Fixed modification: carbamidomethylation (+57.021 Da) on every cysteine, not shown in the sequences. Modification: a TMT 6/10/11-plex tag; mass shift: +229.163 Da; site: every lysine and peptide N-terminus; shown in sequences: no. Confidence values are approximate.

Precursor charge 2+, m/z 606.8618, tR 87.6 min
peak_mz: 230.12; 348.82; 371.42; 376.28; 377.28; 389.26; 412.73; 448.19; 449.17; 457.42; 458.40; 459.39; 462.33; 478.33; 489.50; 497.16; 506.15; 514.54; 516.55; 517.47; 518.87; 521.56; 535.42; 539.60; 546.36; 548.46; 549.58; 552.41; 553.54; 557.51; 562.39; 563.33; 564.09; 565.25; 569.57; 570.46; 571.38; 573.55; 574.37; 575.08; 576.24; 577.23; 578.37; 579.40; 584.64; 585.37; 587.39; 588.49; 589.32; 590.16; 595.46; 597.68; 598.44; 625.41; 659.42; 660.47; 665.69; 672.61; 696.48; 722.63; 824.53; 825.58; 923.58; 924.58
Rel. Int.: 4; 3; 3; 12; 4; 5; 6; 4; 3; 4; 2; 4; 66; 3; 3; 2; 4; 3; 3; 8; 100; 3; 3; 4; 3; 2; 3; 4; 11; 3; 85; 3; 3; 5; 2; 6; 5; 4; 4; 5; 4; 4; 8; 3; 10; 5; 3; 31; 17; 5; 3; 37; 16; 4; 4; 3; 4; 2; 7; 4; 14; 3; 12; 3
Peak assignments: y4 (389.26), y5 +Q (517.47), y6 +A (588.49), b4 (625.41), b5 +A (696.48), b6 +Q (824.53), b7 +V (923.58), y6-H2O (570.46), precursor-H2O 2+ (597.68), b6 iso1 (825.58), b7 iso1 (924.58)
Sequence: ANPLAQVLSA
Estimated confidence: 0.75
Lower-ranked matches: none
Observed mass: 1211.709 Da

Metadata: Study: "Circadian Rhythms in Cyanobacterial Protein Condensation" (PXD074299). The sample under study is from Synechococcus elongatus PCC 7942 = FACHB-805. Sample conditions: strain: PCC 7942; time: dusk; extract: insoluble pellet fraction. The digesting enzyme was trypsin. Recorded with CID fragmentation (instrument: Orbitrap Fusion Lumos). Fragments were measured at unit resolution, so match them within 0.5 m/z.